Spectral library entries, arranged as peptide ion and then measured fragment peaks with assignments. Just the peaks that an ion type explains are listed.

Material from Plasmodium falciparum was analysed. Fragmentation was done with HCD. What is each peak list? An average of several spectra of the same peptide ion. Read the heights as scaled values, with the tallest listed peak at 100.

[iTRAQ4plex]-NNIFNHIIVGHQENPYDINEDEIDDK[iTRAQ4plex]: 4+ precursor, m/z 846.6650
110.071 55 imm(H)
136.076 10 imm(Y)
145.108 16 tag ion
167.092 5 GH-CO internal
195.087 6 GH internal
216.098 4 EN-CO internal
226.082 5 EN-H2O internal
227.066 4 ED-H2O internal
228.134 4 NI internal
233.128 11 PY-CO internal
244.093 10 EN internal
245.077 6 ED internal
259.152 6 b1
261.123 4 PY internal
266.125 5 HQ internal
291.215 100 y1
323.146 6 GHQ internal
354.140 4 QEN-H2O internal
359.119 4 NED internal
372.151 5 QEN internal
373.195 16 b2
376.150 27 PYD internal
406.242 52 y2
422.215 4 VGHQ internal
442.728 47 b6²⁺
452.188 4 GHQE internal
458.284 10 a3
486.279 26 b3
499.271 20 b7²⁺
509.211 4 HQEN internal
521.269 39 y3
555.813 7 b8²⁺
592.309 8 b14³⁺
605.349 5 b9²⁺
634.354 24 y4
702.388 6 b11²⁺
745.386 8 y5-H2O
763.396 10 y5
766.417 6 b12²⁺
830.939 5 b13²⁺
856.456 6 a6
878.423 11 y6
884.449 18 b6
887.960 11 b14²⁺
997.534 9 b7
1007.465 4 y7
1075.529 4 b17²⁺
1110.618 6 b8
1121.507 5 y8
1209.687 4 b9
Assignment confidence: firm